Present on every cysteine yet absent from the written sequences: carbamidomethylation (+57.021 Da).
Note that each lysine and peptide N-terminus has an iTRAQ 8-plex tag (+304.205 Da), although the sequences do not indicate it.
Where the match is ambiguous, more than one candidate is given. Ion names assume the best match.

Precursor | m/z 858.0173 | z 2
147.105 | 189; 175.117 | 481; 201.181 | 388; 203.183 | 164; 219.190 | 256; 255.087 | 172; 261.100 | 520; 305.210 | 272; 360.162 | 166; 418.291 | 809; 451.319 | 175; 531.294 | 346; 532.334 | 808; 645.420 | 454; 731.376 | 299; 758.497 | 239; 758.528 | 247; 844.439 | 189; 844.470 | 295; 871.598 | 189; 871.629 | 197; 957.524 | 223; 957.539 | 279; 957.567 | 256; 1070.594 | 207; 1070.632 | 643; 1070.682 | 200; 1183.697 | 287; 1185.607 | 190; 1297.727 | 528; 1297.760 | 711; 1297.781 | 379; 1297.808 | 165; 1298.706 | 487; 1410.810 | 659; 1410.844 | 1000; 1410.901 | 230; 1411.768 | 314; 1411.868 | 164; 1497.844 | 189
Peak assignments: 175.117 = y1 +R, 531.294 = y5, 731.376 = y7 +AE, 844.439 = y8 +I, 957.539 = y9 +I, 1070.632 = y10 +I, 1183.697 = y11 +I, 1297.760 = y12 +N, 418.291 = b1 +L, 532.334 = b2 +N, 645.420 = b3 +I, 758.497 = b4 +I, 871.598 = b5 +I, 305.210 = intact tag
Proposed peptide: LNIIIIAEGAIDR
Reliability: 0.99
Other candidates: none in contention
Elemental formula: C70[13C]7H135N20[15N]O22 | Calculated monoisotopic mass: 1714.0296 Da | Explained intensity: 43% | Protein match: ATP-dependent 6-phosphofructokinase (PFKL, A0ABI7XWV2) | Protein's organism: Felis catus

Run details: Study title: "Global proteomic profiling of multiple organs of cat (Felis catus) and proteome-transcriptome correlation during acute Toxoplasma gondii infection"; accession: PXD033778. Organism(s): Felis catus. The enzyme used for digestion was trypsin. Instrument = TripleTOF 5600.